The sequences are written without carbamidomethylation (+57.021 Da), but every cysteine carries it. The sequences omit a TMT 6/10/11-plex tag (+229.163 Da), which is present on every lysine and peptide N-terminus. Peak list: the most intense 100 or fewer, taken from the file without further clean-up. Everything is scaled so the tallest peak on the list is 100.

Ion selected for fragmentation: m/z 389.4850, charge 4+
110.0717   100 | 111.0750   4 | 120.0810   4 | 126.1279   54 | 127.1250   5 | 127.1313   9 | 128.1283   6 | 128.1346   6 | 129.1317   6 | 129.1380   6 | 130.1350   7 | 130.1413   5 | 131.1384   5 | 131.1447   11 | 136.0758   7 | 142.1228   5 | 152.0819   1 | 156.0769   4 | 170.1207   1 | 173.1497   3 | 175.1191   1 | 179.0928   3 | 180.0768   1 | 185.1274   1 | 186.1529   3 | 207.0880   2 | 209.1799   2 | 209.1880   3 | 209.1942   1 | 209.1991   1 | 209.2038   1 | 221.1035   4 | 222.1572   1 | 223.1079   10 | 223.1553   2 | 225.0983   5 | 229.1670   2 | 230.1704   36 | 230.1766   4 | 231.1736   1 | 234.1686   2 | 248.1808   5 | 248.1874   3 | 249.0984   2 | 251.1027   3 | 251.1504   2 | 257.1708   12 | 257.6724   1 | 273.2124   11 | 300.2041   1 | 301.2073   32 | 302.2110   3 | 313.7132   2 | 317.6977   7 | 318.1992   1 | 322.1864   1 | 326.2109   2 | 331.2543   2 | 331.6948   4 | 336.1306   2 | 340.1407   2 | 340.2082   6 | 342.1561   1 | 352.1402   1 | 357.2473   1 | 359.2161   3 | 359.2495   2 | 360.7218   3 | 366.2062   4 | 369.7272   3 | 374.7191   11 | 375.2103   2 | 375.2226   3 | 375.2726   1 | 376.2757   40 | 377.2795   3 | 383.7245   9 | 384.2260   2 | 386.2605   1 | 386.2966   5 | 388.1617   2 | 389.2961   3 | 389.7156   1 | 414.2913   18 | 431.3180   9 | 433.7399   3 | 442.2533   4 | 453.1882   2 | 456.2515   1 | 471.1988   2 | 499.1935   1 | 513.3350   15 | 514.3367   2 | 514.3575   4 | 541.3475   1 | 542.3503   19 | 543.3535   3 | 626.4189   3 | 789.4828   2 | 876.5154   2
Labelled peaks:
- y1 +K, 376.2757
- y2 +H, 513.3350
- y2++, 257.1708
- y3 +L, 626.4189
- y3++, 313.7132
- y4 +Y, 789.4828
- y5 +S, 876.5154
- b1 +A, 301.2073
- b2 +L, 414.2913
- b3 +Q, 542.3503
- b4++ +H, 340.2082
- b5++ +S, 383.7245
- y1-NH3, 359.2495
- b4-NH3++, 331.6948
- b5-H2O++, 374.7191
- b5-NH3++, 375.2103
- b6-H2O++, 456.2515
- a1, 273.2124
- a2, 386.2966
- a3, 514.3575
- internal HS-H2O, 207.0880
- internal SY-CO, 223.1079
- internal LH-CO, 223.1553
- internal HS, 225.0983
- internal SY, 251.1027
- internal LH, 251.1504
- internal HSY, 388.1617
- imm H, 110.0717
- imm Y, 136.0758
- cleaved tag, 230.1704
- reporter ion, 126.1279
- reporter ion, 127.1250
- reporter ion, 127.1313
- reporter ion, 128.1283
- reporter ion, 128.1346
- reporter ion, 129.1317
- reporter ion, 129.1380
- reporter ion, 130.1350
- reporter ion, 130.1413
- reporter ion, 131.1384
- reporter ion, 131.1447
- imm H 13C, 111.0750
- cleaved tag 13C, 231.1736
- y2++ 13C, 257.6724
- b1 13C, 302.2110
- b5-H2O++ 13C, 375.2226
- y1 13C, 377.2795
- b5++ 13C, 384.2260
- y2 13C, 514.3367
- b3 13C, 543.3535
Top candidate: ALQHSYLHK [firm, 99%]
Modified residues: only the fixed ones; Error: +1.6 ppm; Bonds covered: 8 of 8; Source protein: Cyclin-dependent kinase 4 (CDK4, P11802); Species: Homo sapiens; Order not fixed by the main ion series: none

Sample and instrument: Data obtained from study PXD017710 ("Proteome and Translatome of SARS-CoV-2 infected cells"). Taxonomy: Homo sapiens. The sample: run type: fraction series; material: cells; fraction: 8. Enzyme used for proteolysis: trypsin. Instrument: Q Exactive HF, HCD.